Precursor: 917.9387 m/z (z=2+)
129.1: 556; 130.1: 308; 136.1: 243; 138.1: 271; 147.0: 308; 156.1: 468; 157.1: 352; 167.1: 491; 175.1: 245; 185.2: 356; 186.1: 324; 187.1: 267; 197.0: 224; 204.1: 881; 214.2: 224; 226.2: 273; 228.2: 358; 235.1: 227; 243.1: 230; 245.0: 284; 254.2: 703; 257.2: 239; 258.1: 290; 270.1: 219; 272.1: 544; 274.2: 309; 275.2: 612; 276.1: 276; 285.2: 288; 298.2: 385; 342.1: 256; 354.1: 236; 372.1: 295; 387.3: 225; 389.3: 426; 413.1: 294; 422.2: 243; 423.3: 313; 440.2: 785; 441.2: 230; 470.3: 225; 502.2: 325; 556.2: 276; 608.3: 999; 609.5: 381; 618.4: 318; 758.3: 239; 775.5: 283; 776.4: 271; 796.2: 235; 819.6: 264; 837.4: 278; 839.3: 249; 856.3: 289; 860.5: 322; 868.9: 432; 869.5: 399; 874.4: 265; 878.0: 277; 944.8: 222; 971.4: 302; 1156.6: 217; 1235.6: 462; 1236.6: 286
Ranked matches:
1) RPADVS(ph)PASVSGELNAGK (confidence 80%)
2) RPADVSPAS(ph)VSGELNAGK (confidence 15%)
Localization is not certain.
Source protein: Ubiquitin carboxyl-terminal hydrolase 8 (Usp8, Q80U87)
Protein's organism: Mus musculus
Peak annotations, taking the likeliest candidate:
129.1: 556 = a1; 130.1: 308 = unknown; 136.1: 243 = unknown; 138.1: 271 = unknown; 147.0: 308 = y1; 156.1: 468 = unknown; 157.1: 352 = unknown; 167.1: 491 = unknown; 175.1: 245 = unknown; 185.2: 356 = unknown; 186.1: 324 = unknown; 187.1: 267 = unknown; 197.0: 224 = unknown; 204.1: 881 = y2; 214.2: 224 = unknown; 226.2: 273 = a2; 228.2: 358 = unknown; 235.1: 227 = unknown; 243.1: 230 = unknown; 245.0: 284 = unknown; 254.2: 703 = b2; 257.2: 239 = y3-18; 258.1: 290 = y3-17; 270.1: 219 = unknown; 272.1: 544 = unknown; 274.2: 309 = unknown; 275.2: 612 = y3; 276.1: 276 = unknown; 285.2: 288 = unknown; 298.2: 385 = unknown; 342.1: 256 = unknown; 354.1: 236 = unknown; 372.1: 295 = y4-17; 387.3: 225 = unknown; 389.3: 426 = y4; 413.1: 294 = unknown; 422.2: 243 = b4-18; 423.3: 313 = unknown; 440.2: 785 = b4; 441.2: 230 = b4+i; 470.3: 225 = unknown; 502.2: 325 = y5; 556.2: 276 = unknown; 608.3: 999 = b6-98; 609.5: 381 = b6-98+i; 618.4: 318 = b13-98^2; 758.3: 239 = y8-17; 775.5: 283 = y8; 776.4: 271 = unknown; 796.2: 235 = unknown; 819.6: 264 = unknown; 837.4: 278 = unknown; 839.3: 249 = unknown; 856.3: 289 = b8-18; 860.5: 322 = unknown; 868.9: 432 = p-98^2; 869.5: 399 = unknown; 874.4: 265 = b8 or y9; 878.0: 277 = unknown; 944.8: 222 = unknown; 971.4: 302 = unknown; 1156.6: 217 = unknown; 1235.6: 462 = b13-98; 1236.6: 286 = b13-98+i

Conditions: The sample was prepared from Mus musculus. The measurements were made on Orbitrap Fusion Lumos. MS2 resolution: low (0.5 m/z tolerance).